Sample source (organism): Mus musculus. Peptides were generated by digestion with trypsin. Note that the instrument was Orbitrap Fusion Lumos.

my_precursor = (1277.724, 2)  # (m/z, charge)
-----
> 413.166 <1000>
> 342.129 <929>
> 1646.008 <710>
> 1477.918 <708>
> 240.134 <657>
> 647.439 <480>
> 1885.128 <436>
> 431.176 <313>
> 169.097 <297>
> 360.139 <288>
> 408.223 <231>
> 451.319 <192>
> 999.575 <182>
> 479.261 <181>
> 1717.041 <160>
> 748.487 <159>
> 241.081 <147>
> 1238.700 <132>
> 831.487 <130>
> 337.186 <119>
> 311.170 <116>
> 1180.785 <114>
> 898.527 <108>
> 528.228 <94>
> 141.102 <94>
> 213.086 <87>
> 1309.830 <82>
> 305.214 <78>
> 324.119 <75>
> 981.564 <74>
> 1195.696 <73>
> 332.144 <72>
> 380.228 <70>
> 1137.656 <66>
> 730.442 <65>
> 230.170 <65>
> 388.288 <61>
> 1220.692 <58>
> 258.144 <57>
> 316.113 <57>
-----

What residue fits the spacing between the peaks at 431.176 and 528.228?
The step is 97.052; proline (P) has residue mass 97.053 and matches it.

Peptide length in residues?
20 residues in total.

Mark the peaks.
internal AP-CO = 141.102, internal AP = 169.097, internal APA = 240.134, b2-H2O = 241.081, cleaved tag = 305.214, internal APAA = 311.170, a3 = 332.144, internal PAAP = 337.186, b3-H2O = 342.129, b3 = 360.139, internal PAAPA = 408.223, b4-H2O = 413.166, b4 = 431.176, y1 = 451.319, internal PAAPAA = 479.261, b5 = 528.228, y3 = 647.439, internal PAEK[+304.2071] = 730.442, y4 = 748.487, internal PAEK[+304.2071]T = 831.487, internal PAPAEK[+304.2071] = 898.527, y5 = 1180.785, y6 = 1309.830, y8 = 1477.918, y10 = 1646.008, y11 = 1717.041, y13 = 1885.128

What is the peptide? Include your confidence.
[+42.0106]-SETAPAAPAAPAPAEK[+304.2071]TPVK[+304.2071]
Est. probability: 0.99
Also possible: none found

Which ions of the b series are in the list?
b3, b4 and b5.

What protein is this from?
Histone H1.4 (H1-4, P43274), residues 2 to 21.